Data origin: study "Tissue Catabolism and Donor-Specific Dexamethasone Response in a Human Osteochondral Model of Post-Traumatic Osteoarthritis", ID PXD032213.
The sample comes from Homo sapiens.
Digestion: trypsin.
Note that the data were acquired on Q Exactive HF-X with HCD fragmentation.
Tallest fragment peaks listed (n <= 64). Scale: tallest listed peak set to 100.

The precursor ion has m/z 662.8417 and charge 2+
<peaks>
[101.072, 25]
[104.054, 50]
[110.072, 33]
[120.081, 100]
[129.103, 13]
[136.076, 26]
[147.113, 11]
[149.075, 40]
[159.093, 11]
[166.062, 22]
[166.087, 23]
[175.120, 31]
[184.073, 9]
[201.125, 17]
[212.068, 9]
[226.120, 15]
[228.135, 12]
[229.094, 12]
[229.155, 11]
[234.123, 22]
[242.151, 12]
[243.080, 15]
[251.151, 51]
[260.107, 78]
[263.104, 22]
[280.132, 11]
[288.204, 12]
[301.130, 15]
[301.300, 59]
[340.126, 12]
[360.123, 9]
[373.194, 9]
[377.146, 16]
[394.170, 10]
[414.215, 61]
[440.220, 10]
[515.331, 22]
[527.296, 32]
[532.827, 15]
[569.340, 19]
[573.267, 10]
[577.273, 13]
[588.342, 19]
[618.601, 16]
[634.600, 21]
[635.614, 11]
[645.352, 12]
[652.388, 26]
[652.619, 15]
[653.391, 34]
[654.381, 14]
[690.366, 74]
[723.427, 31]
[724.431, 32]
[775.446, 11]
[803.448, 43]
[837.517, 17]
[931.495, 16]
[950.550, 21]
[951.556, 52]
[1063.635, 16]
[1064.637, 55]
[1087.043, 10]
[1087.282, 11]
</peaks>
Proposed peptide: IHYLYLQNNF
ID confidence: 99%
Runners-up: none found
Modifications: none | Formula: C64H89N15O16 | Mass error: +5.8 ppm | Intensity explained: 35% | Bond coverage: 8 of 9 | Stretches of unproven order: I1-H2
Identified fragments:
166.087 → y1
280.132 → y2
394.170 → y3
251.151 → b2
414.215 → b3
527.296 → b4
690.366 → b5
803.448 → b6
931.495 → b7
263.104 → y2-NH3
377.146 → y3-NH3
440.220 → internal YLY
101.072 → imm. Q
110.072 → imm. H
120.081 → imm. F
136.076 → imm. Y